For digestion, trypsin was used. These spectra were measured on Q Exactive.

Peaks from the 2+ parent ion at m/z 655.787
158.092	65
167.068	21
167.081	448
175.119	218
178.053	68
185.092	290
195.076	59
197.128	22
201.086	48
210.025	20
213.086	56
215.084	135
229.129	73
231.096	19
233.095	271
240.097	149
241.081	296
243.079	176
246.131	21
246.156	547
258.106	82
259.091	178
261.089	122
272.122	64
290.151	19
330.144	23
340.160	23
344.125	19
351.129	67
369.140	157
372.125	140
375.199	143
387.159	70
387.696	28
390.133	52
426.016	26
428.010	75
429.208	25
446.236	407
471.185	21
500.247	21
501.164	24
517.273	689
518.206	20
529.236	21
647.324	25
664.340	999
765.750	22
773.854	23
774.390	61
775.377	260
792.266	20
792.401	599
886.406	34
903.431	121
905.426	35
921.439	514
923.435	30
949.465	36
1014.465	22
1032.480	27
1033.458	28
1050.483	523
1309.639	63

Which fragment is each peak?
175.119 = y1 +R, 246.156 = y2 +A, 375.199 = y3 +E, 446.236 = y4 +A, 517.273 = y5 +A, 664.340 = y6 +F, 792.401 = y7 +Q, 921.439 = y8 +E, 1050.483 = y9 +E, 261.089 = b2 +EM, 390.133 = b3 +E, 158.092 = y1-NH3, 229.129 = y2-NH3, 429.208 = y4-NH3, 500.247 = y5-NH3, 774.390 = y7-H2O, 775.377 = y7-NH3, 387.696 = y7-H2O 2+, 903.431 = y8-H2O, 1032.480 = y9-H2O, 1033.458 = y9-NH3, 243.079 = b2-H2O, 372.125 = b3-H2O, 501.164 = b4-H2O, 233.095 = a2, 201.086 = int AE, 231.096 = int EE-CO, 240.097 = int EQ-H2O, 241.081 = int EE-H2O, 258.106 = int EQ, 259.091 = int EE, 272.122 = int AAE, 290.151 = int FAA

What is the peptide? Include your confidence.
EMEEQFAAEAR
Estimated probability: 0.99

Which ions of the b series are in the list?
b2 and b3.

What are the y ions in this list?
y1, y2, y3, y4, y5, y6, y7, y8 and y9.